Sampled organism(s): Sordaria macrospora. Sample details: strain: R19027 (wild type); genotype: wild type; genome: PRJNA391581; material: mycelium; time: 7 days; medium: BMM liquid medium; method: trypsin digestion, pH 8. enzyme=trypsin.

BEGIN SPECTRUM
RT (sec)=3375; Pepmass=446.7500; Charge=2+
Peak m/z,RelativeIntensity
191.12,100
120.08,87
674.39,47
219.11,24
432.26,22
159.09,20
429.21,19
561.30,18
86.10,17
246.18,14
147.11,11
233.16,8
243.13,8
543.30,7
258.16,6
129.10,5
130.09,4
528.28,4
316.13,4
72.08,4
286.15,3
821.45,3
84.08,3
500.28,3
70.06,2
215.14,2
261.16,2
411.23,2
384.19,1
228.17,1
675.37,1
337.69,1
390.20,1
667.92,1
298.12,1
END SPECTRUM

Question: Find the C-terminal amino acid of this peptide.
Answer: Lysine, written K.

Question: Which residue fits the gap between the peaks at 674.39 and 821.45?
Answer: The spacing comes out at 147.06. That corresponds to phenylalanine (F), residue mass 147.07.

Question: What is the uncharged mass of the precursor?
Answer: M = (m/z − 1.00728) × 2 = 891.485 Da.

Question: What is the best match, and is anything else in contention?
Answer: AFLEWVK
Estimated confidence: 99%

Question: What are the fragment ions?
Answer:
m/z 191.12: a2
m/z 120.08: imm(F)
m/z 674.39: y5
m/z 219.11: b2
m/z 432.26: y3
m/z 159.09: imm(W)
m/z 429.21: internal-LEW
m/z 561.30: y4
m/z 86.10: imm(L/I)
m/z 246.18: y2
m/z 147.11: y1
m/z 233.16: internal-FL-28
m/z 243.13: internal-LE
m/z 543.30: y4-18
m/z 258.16: internal-WV-28
m/z 129.10: y1-18
m/z 130.09: y1-17
m/z 528.28: internal-LEWV
m/z 316.13: internal-EW
m/z 72.08: imm(V)
m/z 286.15: internal-WV
m/z 821.45: y6
m/z 84.08: imm(K-17)
m/z 215.14: internal-LE-28
m/z 261.16: internal-FL
m/z 411.23: y6^2
m/z 228.17: y2-18
m/z 337.69: y5^2
m/z 390.20: internal-FLE
m/z 298.12: internal-EW-18

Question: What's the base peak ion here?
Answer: The peak at m/z 191.12 comes from a2, that is, the first 2 residues (AF), charge 1+, minus CO.